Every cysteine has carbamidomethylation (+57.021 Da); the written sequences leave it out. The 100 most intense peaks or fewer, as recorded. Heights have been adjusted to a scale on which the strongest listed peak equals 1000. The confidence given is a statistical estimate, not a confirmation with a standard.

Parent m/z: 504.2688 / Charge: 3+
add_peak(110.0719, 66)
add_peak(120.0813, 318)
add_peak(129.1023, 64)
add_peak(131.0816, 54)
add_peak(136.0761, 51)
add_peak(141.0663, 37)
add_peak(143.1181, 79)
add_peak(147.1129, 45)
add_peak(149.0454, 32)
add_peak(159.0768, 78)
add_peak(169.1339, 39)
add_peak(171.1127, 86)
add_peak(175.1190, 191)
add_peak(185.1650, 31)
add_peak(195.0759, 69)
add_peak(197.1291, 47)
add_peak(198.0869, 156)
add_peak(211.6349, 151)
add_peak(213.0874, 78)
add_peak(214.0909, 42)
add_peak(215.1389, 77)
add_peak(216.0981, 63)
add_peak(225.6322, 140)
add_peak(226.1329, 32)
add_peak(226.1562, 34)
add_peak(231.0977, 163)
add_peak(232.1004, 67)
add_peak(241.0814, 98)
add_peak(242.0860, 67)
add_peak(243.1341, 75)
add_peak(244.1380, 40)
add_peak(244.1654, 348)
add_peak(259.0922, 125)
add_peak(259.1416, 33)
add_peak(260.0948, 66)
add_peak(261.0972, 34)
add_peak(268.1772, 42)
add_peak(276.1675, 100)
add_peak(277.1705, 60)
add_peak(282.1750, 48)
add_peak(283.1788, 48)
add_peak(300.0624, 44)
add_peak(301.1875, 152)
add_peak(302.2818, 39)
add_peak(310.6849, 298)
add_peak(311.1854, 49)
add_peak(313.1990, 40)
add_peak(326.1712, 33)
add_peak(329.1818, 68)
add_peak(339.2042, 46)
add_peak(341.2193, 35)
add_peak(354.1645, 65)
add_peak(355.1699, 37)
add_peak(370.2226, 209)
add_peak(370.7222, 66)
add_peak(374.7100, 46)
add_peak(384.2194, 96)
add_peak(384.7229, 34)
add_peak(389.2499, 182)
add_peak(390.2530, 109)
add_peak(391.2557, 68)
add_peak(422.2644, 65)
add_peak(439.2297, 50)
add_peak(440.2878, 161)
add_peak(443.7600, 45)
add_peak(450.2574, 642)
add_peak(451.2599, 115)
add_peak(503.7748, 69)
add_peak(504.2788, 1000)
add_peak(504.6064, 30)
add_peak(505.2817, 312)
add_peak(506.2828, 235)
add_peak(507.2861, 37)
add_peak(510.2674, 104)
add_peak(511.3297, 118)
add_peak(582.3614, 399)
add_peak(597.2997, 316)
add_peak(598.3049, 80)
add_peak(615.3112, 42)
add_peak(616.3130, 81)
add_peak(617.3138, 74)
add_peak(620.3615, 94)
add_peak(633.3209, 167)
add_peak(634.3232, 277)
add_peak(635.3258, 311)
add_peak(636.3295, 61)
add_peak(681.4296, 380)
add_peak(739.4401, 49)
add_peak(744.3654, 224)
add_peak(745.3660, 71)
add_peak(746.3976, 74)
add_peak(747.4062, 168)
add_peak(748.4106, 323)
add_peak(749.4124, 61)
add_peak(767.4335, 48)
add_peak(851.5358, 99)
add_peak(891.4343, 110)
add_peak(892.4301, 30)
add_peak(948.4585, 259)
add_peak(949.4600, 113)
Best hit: RVGHIGFFSATYR (almost certain)
Modifications: none; Calculated mass: 1509.7841 Da; Precursor mass error: +0.3 ppm; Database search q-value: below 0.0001; Species: Ectocarpus siliculosus; Order not fixed by the main ion series: R1-G3, T11-Y12
Assignments:
  175.1190 y(1) +R
  439.2297 y(3) +TY
  510.2674 y(4) +A
  597.2997 y(5) +S
  744.3654 y(6) +F
  891.4343 y(7) +F
  948.4585 y(8) +G
  313.1990 b(3) +RVG
  450.2574 b(4) +H
  225.6322 b(4)²⁺
  282.1750 b(5)²⁺ +I
  620.3615 b(6) +G
  310.6849 b(6)²⁺
  767.4335 b(7) +F
  384.2194 b(7)²⁺
  422.2644 a(4)
  739.4401 a(7)
  110.0719 immonium H
  120.0813 immonium F
  136.0761 immonium Y
  226.1329 b(4)²⁺ isotope
  311.1854 b(6)²⁺ isotope
  384.7229 b(7)²⁺ isotope
  451.2599 b(4) isotope
  598.3049 y(5) isotope
  745.3660 y(6) isotope
  892.4301 y(7) isotope
  949.4600 y(8) isotope

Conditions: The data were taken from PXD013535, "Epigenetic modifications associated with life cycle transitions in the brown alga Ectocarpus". The sample analysed here came from Ectocarpus siliculosus. Conditions of this sample: strain: Ec32; material: histones from isolated nuclei; extract: acid-extracted histones, SDS-PAGE gel band, protease digest. The peptides come from proteins digested with trypsin. Instrument and fragmentation method: Q Exactive HF-X, HCD.